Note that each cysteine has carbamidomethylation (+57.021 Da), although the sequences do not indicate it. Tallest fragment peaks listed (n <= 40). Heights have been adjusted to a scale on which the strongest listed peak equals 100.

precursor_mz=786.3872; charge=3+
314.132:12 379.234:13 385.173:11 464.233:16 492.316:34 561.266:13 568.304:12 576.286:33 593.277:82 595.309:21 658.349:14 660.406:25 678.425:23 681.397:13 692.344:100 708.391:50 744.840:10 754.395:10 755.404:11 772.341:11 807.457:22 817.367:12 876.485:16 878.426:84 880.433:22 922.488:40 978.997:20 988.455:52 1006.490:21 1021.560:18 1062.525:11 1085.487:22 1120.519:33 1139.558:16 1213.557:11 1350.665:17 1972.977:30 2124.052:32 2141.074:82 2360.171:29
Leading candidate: SEPAPLISVEDVNQWVEDTTK (confidence 98%)
Modifications: none | Formula: C103H161N25O38 | Theoretical neutral mass: 2356.1434 Da | Precursor error: -1.6 ppm | Share of listed intensity explained: 59% | Cleavages seen: 11 of 20 | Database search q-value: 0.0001 | Precursor neutral mass: 2356.140 Da
Peak identities:
314.132,b3+
379.234,internal PAPL
385.173,b4+
464.233,y4+
492.316,internal PAPLI
593.277,y5+
595.309,b6+
692.344,y6+
708.391,b7+
876.485,b9-H2O+
878.426,y7+
1006.490,y8+
1062.525,y19-NH3++
1120.519,y9+
1972.977,y17+
2124.052,y19-NH3+
2141.074,y19+

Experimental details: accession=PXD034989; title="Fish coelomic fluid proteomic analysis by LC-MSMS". The proteins were cleaved with trypsin. Source instrument: timsTOF Pro.